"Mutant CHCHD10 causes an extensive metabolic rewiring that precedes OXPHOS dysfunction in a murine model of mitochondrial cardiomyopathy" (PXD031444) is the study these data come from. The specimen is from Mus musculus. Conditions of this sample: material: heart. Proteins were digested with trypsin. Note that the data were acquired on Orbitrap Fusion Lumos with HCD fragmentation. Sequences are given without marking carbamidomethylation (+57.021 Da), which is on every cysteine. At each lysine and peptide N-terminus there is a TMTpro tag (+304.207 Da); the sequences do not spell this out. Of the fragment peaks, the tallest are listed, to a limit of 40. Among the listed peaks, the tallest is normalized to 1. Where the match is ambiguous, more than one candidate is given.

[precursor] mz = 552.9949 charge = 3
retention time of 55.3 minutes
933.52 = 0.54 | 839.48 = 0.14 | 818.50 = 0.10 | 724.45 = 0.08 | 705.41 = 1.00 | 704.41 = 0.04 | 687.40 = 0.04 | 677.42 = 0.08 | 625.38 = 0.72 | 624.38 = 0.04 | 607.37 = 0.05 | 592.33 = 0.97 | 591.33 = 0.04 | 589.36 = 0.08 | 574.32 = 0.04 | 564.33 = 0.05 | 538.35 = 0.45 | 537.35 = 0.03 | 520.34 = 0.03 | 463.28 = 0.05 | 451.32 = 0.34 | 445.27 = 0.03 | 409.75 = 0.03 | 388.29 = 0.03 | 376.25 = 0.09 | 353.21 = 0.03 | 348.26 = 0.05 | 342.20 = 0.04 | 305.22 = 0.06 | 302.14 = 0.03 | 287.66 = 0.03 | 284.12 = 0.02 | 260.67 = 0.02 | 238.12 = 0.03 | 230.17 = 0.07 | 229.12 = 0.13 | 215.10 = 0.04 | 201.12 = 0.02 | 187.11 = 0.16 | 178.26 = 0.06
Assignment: ASEIIDVSSK
Confidence: confident
Could also be: n/a
Modified residues: only the fixed ones | Theoretical neutral mass: 1655.9591 Da | Precursor error: +2.3 ppm | Intensity explained: 92% | Backbone bonds with an ion: 9 of 9 | Protein match: Titin (Ttn, A2ASS6) | Position in protein: 9912-9921 | Neutral mass: 1655.963 Da
Peak annotations:
705.41,b4
592.33,b3
625.38,y3
933.52,b6
538.35,y2
451.32,y1
187.11,internal VS
839.48,y5
229.12,internal ID
818.50,b5
376.25,b1
724.45,y4
677.42,a4
305.22,intact tag
463.28,b2
348.26,a1
564.33,a3
607.37,y3-H2O
342.20,internal IID
574.32,b3-H2O
687.40,b4-H2O
215.10,internal DV
445.27,b2-H2O
302.14,internal DVS
520.34,y2-H2O
201.12,internal ID-CO
260.67,y2-H2O 2+
284.12,internal DVS-H2O